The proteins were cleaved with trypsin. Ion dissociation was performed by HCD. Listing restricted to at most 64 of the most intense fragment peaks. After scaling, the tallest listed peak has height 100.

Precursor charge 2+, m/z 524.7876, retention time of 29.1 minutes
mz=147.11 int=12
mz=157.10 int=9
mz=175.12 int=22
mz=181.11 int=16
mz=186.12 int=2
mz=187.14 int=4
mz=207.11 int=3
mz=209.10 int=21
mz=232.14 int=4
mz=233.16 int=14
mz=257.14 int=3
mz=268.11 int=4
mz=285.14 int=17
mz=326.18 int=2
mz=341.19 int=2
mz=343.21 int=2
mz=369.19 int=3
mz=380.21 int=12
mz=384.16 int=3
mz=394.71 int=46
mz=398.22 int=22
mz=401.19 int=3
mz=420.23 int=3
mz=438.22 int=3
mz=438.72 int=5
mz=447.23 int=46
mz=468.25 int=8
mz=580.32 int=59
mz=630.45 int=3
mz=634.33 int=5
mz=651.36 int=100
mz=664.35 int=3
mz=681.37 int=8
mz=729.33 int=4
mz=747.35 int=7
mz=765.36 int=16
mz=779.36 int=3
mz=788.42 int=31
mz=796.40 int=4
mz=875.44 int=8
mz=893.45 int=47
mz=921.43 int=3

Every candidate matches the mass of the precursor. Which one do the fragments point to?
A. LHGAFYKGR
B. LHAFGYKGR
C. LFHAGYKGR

The answer is C. Ion matches (b and y): 3 for A, 4 for B and 9 for C.

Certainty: 99%
Annotation:
175.12,y1
181.11,internal HA-CO
186.12,internal KG
209.10,internal HA
232.14,y2
233.16,a2
257.14,internal FH-CO
285.14,internal FH
326.18,y6^2
343.21,y3-NH3
380.21,b3-H2O
394.71,y7^2
398.22,b3
420.23,internal AGYK
468.25,y8^2
580.32,y5
634.33,y6-NH3
651.36,y6
788.42,y7